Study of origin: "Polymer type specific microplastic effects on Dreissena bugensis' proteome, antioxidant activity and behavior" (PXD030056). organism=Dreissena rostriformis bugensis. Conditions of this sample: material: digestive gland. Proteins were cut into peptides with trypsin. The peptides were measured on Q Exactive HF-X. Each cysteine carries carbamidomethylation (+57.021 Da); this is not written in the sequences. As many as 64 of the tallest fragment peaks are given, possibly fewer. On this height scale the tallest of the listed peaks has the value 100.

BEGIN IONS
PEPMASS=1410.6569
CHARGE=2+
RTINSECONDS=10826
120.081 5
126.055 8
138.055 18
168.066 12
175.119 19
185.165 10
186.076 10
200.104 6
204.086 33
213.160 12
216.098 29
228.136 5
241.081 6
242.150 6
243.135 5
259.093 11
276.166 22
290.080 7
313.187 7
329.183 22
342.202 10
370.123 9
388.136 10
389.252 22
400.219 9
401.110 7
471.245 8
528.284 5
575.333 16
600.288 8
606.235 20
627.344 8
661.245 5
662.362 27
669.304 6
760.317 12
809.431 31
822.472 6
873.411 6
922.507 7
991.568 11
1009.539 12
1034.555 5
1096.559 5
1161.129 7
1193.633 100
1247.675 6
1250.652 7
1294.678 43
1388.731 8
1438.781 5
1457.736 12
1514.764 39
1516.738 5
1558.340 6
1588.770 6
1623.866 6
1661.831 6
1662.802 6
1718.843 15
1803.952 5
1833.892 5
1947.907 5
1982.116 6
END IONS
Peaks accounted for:
mz,ion
120.081,imm F
175.119,y1
185.165,a2
213.160,b2
228.136,internal-LN
241.081,internal-EE-H2O
243.135,internal-IE
259.093,internal-EE
276.166,y2
290.080,internal-EC
342.202,b3
370.123,internal-EEE-H2O
388.136,internal-EEE
389.252,y3
471.245,b4
575.333,y4
600.288,b5
662.362,y5
760.317,b6
809.431,y6
873.411,b7
922.507,y7
1009.539,y8
1193.633,y10
1294.678,y11
1457.736,y12
1514.764,y13
1661.831,y14
1718.843,y15
1833.892,y16
1947.907,y17
Best match: VIEEECLNDGFGYTPSSLFSWLTR
Est. probability: 0.99
Other contenders: -
Matched intensity: 62%
Protein match: Proteasome subunit beta (DPMN_066479, A0A9D3YU37)
Location: 107-130